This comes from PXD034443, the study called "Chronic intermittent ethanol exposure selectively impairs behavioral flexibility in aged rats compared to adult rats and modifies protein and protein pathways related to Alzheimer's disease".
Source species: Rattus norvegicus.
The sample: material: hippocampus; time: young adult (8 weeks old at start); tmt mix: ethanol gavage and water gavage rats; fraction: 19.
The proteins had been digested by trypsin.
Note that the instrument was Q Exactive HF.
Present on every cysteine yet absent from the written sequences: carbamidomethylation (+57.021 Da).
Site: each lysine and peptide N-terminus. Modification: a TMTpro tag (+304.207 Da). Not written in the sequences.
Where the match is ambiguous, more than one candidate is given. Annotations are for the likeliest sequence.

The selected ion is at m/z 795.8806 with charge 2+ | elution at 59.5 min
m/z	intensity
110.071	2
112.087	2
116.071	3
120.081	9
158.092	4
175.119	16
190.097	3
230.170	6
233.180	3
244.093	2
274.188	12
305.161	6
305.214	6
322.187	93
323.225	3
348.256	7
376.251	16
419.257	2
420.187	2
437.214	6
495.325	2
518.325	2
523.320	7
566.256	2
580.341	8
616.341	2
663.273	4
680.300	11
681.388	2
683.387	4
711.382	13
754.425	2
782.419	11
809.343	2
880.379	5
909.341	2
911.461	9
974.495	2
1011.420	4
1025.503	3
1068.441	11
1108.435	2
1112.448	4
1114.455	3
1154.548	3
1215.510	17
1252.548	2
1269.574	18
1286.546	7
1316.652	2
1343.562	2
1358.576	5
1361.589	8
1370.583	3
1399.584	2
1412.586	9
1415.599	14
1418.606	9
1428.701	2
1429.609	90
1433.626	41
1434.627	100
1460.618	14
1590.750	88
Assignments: 112.087: immonium R-NH3, 120.081: immonium F, 158.092: y1-NH3+, 175.119: y1+, 305.161: y2-NH3+, 305.214: cleaved tag, 322.187: y2+, 348.256: a1+, 376.251: b1+, 420.187: y3-NH3+, 437.214: y3+, 495.325: a2+, 523.320: b2+, 566.256: y4+, 580.341: b3+, 663.273: y5-NH3+, 680.300: y5+, 683.387: a4+, 711.382: b4+, 754.425: a5+, 782.419: b5+, 809.343: y6+, 880.379: y7+, 911.461: b6+, 1011.420: y8+, 1025.503: b7+, 1068.441: y9+, 1154.548: b8+, 1215.510: y10+, 1252.548: b9-NH3+, 1269.574: b9+, 1590.750: precursor+
Potential peptides:
1. AFGMAENEDFR - confident
Modifications: only the fixed ones
Precursor mass error: -0.1 ppm
Backbone bonds with an ion: 10 of 10
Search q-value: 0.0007
Source protein: Synapsin-2 (Syn2, Q63537)
Observed mass: 1589.747 Da
Residues whose order the peaks leave open: none